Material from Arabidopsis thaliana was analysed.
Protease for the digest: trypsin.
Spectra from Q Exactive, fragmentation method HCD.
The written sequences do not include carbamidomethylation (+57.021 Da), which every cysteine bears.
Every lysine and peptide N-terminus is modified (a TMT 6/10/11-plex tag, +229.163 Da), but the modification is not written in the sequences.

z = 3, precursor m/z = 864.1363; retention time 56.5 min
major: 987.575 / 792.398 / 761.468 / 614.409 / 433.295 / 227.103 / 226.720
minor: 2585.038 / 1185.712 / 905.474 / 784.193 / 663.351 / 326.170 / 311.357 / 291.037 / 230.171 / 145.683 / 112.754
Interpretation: AISLFPEVVNLSDAIEDDGK (90%)
Modifications: only the fixed ones
Molecular formula: C110[13C]8H190N24[15N]2O38
Matched intensity: 55%
Precursor neutral mass: 2589.387 Da
Stretches of unproven order: A1-L4, P6-E7, N10-A14, G19-K20
Peak assignments: 227.103 is internal PE, 230.171 is intact tag, 326.170 is internal PEV, 433.295 is y2, 614.409 is b4, 663.351 is y4, 761.468 is b5, 792.398 is y5, 905.474 is y6, 987.575 is b7, 1185.712 is b9